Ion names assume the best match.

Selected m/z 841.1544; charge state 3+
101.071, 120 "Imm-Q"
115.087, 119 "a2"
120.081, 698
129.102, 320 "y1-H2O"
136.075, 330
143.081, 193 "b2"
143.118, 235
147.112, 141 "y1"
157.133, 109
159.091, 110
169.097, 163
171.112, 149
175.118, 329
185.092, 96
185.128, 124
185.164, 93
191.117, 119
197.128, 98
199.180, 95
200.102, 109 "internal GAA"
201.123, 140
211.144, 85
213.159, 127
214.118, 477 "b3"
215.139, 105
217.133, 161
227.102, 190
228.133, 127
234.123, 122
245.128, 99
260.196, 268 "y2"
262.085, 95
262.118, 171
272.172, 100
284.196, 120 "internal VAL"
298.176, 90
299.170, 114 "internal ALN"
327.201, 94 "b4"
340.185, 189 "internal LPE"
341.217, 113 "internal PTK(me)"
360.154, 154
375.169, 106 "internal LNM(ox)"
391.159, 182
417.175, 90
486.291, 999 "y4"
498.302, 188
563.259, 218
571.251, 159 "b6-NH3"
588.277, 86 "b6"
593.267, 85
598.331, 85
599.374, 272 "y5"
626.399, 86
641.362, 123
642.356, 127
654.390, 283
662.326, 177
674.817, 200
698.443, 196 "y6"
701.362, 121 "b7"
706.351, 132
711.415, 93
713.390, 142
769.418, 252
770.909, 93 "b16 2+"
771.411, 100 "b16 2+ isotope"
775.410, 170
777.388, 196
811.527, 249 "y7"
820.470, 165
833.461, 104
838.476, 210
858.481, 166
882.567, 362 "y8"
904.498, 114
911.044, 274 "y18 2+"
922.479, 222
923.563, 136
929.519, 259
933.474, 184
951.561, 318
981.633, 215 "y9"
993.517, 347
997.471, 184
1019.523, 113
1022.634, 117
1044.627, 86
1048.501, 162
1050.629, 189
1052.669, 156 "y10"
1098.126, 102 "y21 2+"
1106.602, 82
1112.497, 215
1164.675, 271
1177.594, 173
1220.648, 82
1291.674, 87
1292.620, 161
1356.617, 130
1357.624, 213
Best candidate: AAALNM(ox)IPTK(me)TGAAQAVALVLPELK
Estimated probability: 0.80
Not ruled out: none
Precursor neutral mass: 2520.441 Da

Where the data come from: Experimental condition: organism: Homo sapiens; material: ancient dental calculus; protein fraction: insoluble (GuHCl). The proteins underwent trypsin digestion.